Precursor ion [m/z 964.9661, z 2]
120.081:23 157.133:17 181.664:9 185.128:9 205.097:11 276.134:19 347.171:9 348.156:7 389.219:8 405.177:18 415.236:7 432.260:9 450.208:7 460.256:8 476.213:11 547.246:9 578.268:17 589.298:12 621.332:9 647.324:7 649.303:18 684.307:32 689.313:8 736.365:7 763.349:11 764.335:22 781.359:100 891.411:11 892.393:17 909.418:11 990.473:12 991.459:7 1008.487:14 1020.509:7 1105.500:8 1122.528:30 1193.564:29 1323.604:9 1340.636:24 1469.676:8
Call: ALFGAEFANVQPHSGAQAN, 0.99
Modified residues: none
Molecular formula: C85H125N25O27
Calculated monoisotopic mass: 1927.9177 Da
Precursor error: -0.0 ppm
Matched intensity: 87%
Bond coverage: 11 of 18
Neutral mass: 1927.918 Da
Peptide ends: one end was not made by the enzyme
Annotation: y6 (547.246); y7 (684.307); y8 (781.359); y9 (909.418); y10 (1008.487); y11 (1122.528); y12 (1193.564); y13 (1340.636); y14 (1469.676); b2 (185.128); b4 (389.219); b5 (460.256); b6 (589.298); b7 (736.365); b10 (1020.509); y8-H2O (763.349); y8-NH3 (764.335); y9-H2O (891.411); y9-NH3 (892.393); y10-H2O (990.473); y10-NH3 (991.459); y11-NH3 (1105.500); y13-NH3 (1323.604); a2 (157.133); a5 (432.260); internal FG (205.097); internal FGA (276.134); internal AEF (348.156); internal FGAE (405.177); internal QPHS (450.208); internal PHSGAQ (578.268); immonium F (120.081)

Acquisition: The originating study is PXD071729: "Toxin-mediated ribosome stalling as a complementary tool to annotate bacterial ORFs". The sample analysed here came from Mycobacterium tuberculosis H37Rv. The protein sample was treated with trypsin for digestion. The instrument in this experiment was Orbitrap Eclipse.